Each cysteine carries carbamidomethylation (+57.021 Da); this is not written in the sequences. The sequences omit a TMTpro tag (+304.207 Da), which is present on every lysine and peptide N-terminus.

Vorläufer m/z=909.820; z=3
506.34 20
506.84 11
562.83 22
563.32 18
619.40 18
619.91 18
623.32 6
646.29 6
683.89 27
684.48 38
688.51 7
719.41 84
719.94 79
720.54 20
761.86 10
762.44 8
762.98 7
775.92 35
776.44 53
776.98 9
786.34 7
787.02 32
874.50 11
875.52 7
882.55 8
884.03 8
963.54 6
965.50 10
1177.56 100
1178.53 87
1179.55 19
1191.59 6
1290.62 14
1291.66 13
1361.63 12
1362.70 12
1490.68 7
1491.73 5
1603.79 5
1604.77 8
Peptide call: AAQIWHLIEALPDGFDTVVGDR - 99%
PTMs: only the fixed ones | Molecular formula: C118[13C]7H192N30[15N]2O36 | Calculated mass: 2726.4353 Da | Bond coverage: 10 of 21 | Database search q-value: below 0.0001 | Source protein: Lipid A export ATP-binding/permease protein MsbA (KY5_7445, A0A291QLW9) | Residues: 501-522
Labelled peaks: y11 at 1177.56 | y11 isotope at 1178.53 | b10^2+ at 719.41 | b11^2+ at 776.44 | b9^2+ at 683.89 | b7^2+ at 562.83 | b6^2+ at 506.34 | b8^2+ at 619.40 | y12 at 1290.62 | y12 isotope at 1291.66 | y13 isotope at 1362.70 | y13 at 1361.63 | b5 at 874.50 | y9 at 965.50 | b5 isotope at 875.52 | b4 at 688.51 | y14 at 1490.68 | b19^2+ at 1191.59 | y14 isotope at 1491.73 | y15 at 1603.79

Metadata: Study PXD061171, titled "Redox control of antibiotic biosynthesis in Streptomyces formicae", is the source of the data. The material is from Streptomyces formicae. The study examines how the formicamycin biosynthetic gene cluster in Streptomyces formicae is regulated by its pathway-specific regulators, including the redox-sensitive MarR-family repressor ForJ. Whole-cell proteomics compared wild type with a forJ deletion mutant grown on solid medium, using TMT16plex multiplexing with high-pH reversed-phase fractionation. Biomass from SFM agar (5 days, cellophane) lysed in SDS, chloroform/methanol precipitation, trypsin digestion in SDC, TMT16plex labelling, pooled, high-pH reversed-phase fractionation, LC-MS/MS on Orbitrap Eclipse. Experimental condition: material: whole-cell biomass; medium: SFM agar; time: 5 days growth. Protease: trypsin. Instrument = Orbitrap Eclipse; fragmentation = CID. The fragment scans are low resolution (about ±0.5 m/z).